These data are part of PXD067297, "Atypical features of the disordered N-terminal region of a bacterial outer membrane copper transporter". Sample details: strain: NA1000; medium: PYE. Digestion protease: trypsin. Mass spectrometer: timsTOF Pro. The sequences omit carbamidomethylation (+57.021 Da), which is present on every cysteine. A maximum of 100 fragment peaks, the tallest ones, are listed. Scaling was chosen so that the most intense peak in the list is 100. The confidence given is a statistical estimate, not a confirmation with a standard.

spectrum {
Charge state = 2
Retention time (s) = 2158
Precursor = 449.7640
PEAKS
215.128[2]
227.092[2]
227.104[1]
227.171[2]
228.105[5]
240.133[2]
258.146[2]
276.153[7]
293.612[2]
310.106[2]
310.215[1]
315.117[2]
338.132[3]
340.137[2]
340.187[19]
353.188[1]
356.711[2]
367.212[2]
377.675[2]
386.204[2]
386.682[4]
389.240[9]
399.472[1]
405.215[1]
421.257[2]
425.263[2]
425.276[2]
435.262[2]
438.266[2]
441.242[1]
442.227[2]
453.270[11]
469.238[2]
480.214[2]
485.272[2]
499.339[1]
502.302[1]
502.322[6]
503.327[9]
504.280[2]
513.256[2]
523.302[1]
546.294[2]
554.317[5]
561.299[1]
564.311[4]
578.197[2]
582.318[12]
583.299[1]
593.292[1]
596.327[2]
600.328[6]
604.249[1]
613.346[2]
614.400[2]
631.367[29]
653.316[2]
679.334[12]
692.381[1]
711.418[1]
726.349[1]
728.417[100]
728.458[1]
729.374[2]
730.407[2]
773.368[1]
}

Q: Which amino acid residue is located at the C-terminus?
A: Lysine (K)

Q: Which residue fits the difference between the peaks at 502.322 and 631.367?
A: With a residue mass of 129.043, glutamate (E) matches the gap of 129.045.

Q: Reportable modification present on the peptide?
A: None to report.

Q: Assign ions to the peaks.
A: 728.417 (y6), 631.367 (y5), 340.187 (internal LPE), 453.270 (internal LPEL), 389.240 (y3), 276.153 (y2), 502.322 (y4), 258.146 (y2-H2O), 613.346 (y5-H2O), 421.257 (y7++), 227.104 (internal PE)

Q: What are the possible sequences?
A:
#1 GLPELLEK (prob. 0.99)

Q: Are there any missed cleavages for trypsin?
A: It has none.

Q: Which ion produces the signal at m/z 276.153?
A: m/z 276.153 is y2: the last 2 residues (EK), charge 1+.

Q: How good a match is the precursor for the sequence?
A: The calculated m/z is 449.7658, so the error is -4.1 ppm.